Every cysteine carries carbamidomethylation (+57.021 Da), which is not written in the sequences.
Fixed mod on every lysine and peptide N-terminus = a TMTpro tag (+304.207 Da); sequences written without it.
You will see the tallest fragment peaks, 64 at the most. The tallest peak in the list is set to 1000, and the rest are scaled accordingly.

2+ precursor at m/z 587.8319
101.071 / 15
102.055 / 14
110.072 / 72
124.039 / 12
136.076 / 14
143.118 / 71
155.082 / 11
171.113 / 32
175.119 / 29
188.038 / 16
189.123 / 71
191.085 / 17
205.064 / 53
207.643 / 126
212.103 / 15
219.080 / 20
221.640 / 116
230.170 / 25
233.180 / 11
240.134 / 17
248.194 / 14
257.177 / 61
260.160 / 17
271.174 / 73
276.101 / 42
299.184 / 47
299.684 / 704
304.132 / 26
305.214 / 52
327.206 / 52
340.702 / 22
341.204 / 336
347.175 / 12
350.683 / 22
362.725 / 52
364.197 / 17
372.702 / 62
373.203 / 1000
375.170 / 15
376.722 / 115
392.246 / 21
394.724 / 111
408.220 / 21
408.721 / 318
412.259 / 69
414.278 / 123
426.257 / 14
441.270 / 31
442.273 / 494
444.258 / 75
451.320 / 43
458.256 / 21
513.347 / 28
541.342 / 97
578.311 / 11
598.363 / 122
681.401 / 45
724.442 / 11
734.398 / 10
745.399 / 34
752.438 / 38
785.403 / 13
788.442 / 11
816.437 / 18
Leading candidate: HVGM(ox)AVAGL
Confidence in the match: 99%
Bond coverage: 7 of 8
Source protein: Proteasome subunit alpha type-3 (PSMA3, P25788)
Location: 73-81
Ion assignments:
110.072: immonium H
171.113: y2-H2O
189.123: y2
191.085: internal-M(ox)A-CO
205.064: internal-GM(ox)
219.080: internal-M(ox)A
260.160: y3
276.101: internal-GM(ox)A
304.132: internal-VGM(ox)
305.214: cleaved tag
364.197: b4-H2O++
373.203: b4++
375.170: internal-VGM(ox)A
408.721: b5++
414.278: a1
442.273: b1
458.256: b6++
513.347: a2
541.342: b2
598.363: b3
681.401: b4-CH4SO
745.399: b4
752.438: b5-CH4SO
788.442: a5
816.437: b5

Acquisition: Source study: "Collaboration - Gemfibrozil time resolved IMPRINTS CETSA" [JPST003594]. Organism: Homo sapiens. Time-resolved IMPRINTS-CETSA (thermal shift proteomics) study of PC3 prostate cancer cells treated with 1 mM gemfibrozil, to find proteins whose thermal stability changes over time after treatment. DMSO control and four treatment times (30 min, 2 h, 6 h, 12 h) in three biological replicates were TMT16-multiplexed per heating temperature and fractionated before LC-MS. Recorded for this sample: strain: PC3; fraction: 8. Digestion enzyme: trypsin. Fragmentation was carried out by HCD, with Q Exactive as the instrument.